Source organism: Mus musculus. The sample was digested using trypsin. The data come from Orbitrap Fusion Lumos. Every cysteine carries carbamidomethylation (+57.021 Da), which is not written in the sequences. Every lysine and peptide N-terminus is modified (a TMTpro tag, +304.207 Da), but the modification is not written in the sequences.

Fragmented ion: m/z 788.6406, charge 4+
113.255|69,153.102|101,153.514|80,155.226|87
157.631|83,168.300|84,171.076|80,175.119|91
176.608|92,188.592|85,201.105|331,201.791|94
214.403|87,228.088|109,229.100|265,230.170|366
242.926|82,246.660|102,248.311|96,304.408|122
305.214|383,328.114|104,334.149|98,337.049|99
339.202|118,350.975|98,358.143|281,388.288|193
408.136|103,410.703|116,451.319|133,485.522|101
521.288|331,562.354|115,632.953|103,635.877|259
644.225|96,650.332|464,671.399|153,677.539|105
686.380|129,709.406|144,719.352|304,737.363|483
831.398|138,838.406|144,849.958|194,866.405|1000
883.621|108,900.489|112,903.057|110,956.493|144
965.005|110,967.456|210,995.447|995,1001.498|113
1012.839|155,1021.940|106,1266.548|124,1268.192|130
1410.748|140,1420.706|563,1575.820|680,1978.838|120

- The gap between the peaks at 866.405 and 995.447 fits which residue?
  The separation is 129.042, consistent with glutamate (E) at residue mass 129.043.

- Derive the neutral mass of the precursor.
  The expression (m/z − 1.00728) × 4 evaluates to 3150.533 Da.

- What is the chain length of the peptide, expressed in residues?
  The peptide has 19 residues.

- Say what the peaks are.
  y1 451.319; y3 709.406; y5++ 635.877; y6++ 671.399; y9++ 849.958; y10++ 900.489; y11++ 965.005; b2 521.288; b3 650.332; b4 737.363; b5 866.405; b6 995.447; y2-H2O 562.354; y11-NH3++ 956.493; b4-H2O 719.352; a5 838.406; a6 967.456; internal EPM 358.143; whole tag 305.214

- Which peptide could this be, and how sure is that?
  {"SEESEEPMETDQNAKEEEK": "confident"}

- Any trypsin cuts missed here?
  Missed after K15; count 1.

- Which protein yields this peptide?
  Heat shock 70 kDa protein 4 (Hspa4, Q61316), residues 503 to 521.